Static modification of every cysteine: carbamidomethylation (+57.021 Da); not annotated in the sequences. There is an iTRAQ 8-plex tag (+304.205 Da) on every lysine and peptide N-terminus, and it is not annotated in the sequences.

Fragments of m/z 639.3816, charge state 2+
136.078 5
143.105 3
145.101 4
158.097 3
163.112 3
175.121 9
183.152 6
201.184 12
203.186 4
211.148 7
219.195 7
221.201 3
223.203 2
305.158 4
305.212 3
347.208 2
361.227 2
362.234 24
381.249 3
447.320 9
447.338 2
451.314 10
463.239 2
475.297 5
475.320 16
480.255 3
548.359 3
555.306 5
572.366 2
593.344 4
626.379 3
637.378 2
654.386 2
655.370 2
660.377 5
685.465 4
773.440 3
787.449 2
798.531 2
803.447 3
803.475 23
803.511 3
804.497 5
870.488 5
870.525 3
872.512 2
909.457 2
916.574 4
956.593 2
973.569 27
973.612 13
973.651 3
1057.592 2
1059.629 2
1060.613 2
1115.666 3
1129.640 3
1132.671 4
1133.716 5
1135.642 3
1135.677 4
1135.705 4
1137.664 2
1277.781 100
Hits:
  GLPIIGTFR [99%]
PTMs: only the fixed ones
Chemical formula: C53[13C]7H100N15[15N]O14
Theoretical neutral mass: 1276.7810 Da
Precursor mass error: -25.3 ppm
Intensity explained: 51%
Backbone bonds with an ion: 7 of 8
Observed mass: 1276.749 Da
Stretches of unproven order: G6-T7
Peak labels: 175.12 (y1 +R), 480.26 (y4 +GTF), 593.34 (y5 +I), 803.48 (y7 +PI), 916.57 (y8 +L), 362.23 (b1 +G), 475.32 (b2 +L), 572.37 (b3 +P), 685.47 (b4 +I), 798.53 (b5 +I), 956.59 (b7 +GT), 305.16 (y2-NH3), 447.32 (a2), 1277.78 (p), 381.25 (int PIIG), 305.21 (whole tag)

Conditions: Sampled organism(s): Arachis hypogaea. Sample conditions: run type: fraction series; material: shell; extract: high-pH reversed-phase peptide fraction; itraq channels: mixed treatment conditions. Proteolysis was carried out with trypsin. MS/MS acquired on TripleTOF 5600.